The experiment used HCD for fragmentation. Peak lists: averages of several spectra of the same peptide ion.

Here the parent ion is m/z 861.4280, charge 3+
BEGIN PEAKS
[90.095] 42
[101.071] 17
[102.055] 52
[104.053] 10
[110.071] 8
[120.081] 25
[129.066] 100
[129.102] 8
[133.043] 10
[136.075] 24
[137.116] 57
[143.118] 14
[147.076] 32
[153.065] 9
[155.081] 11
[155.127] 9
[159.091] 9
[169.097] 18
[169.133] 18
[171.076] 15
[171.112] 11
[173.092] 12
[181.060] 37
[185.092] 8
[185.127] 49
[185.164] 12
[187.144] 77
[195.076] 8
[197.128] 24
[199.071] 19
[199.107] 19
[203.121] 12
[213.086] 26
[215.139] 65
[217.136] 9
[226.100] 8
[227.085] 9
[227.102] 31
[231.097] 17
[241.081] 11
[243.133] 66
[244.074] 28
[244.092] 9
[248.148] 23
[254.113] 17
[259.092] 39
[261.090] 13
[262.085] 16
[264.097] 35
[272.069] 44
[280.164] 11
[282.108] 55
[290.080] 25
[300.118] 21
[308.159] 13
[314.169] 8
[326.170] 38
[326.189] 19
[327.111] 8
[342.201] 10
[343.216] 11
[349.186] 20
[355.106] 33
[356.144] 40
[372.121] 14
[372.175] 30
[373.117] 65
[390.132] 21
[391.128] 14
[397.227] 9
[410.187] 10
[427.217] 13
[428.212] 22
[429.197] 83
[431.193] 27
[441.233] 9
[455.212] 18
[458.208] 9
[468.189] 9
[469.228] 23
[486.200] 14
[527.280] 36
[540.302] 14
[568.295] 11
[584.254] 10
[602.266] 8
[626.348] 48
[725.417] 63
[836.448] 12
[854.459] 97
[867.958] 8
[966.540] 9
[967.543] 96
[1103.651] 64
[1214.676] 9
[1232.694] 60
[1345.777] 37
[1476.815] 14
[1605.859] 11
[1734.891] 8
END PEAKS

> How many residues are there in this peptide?
21 amino acid residues.

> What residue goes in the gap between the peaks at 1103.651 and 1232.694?
The separation is 129.043, consistent with glutamate (E) at residue mass 129.043.

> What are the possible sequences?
{"EC[+58.0055]TLETLEEMLEK[+8.0142]LEVVVNER[+10.0083]": "98%"}

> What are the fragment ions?
a1 at 102.06, Imm-M at 104.05, y1 at 185.13, y2 at 314.17, int. LEV at 342.20, int. EEM-H2O at 372.12, int. LEE at 372.18, int. EEM at 390.13, y3 at 428.21, y4 at 527.28, y5 at 626.35, y6 at 725.42, y7-H2O at 836.45, y7 at 854.46, y14++ at 867.96, y8 at 967.54, y9 at 1103.65, y10-H2O at 1214.68, y10 at 1232.69, y11 at 1345.78, y12 at 1476.82, y13 at 1605.86, y14 at 1734.89